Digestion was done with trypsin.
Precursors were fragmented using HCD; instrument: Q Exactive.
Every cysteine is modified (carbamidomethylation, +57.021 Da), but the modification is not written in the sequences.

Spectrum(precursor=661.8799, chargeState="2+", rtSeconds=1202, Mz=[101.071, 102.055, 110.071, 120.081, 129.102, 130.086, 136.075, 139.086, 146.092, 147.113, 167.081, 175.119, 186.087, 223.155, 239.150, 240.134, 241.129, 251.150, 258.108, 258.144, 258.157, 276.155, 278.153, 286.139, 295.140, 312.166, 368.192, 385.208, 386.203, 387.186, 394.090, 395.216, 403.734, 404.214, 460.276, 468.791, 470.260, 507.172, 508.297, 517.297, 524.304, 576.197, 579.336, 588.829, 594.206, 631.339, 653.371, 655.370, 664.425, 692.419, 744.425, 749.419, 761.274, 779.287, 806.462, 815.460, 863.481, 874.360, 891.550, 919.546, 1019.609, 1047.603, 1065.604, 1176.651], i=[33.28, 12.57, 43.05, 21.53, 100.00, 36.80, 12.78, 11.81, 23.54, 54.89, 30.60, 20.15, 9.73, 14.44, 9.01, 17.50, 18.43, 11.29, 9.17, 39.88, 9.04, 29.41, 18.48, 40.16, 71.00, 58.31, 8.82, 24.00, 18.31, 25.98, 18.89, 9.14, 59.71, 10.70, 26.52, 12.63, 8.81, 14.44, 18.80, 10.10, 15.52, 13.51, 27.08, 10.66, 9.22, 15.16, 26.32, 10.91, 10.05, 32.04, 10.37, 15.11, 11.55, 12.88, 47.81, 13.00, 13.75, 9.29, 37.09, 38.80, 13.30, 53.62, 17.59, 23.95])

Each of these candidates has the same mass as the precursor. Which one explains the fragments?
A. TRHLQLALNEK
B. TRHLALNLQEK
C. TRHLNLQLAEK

TRHLALNLQEK, choice B.

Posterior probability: 99%
Peak identities: 147.113 is y1+, 276.155 is y2+, 404.214 is y3+, 517.297 is y4+, 631.339 is y5+, 744.425 is y6+, 815.460 is y7+, 1065.604 is y9+, 258.157 is b2+, 395.216 is b3+, 508.297 is b4+, 579.336 is b5+, 692.419 is b6+, 806.462 is b7+, 403.734 is b7++, 919.546 is b8+, 460.276 is b8++, 1047.603 is b9+, 524.304 is b9++, 1176.651 is b10+, 588.829 is b10++, 129.102 is y1-H2O+, 130.086 is y1-NH3+, 258.144 is y2-H2O+, 386.203 is y3-H2O+, 387.186 is y3-NH3+, 241.129 is b2-NH3+, 664.425 is a6+, 891.550 is a8+, 1019.609 is a9+, 653.371 is parent-NH3++, 223.155 is int HL-CO, 251.150 is int HL, 258.108 is int QE, 101.071 is imm. Q, 102.055 is imm. E, 110.071 is imm. H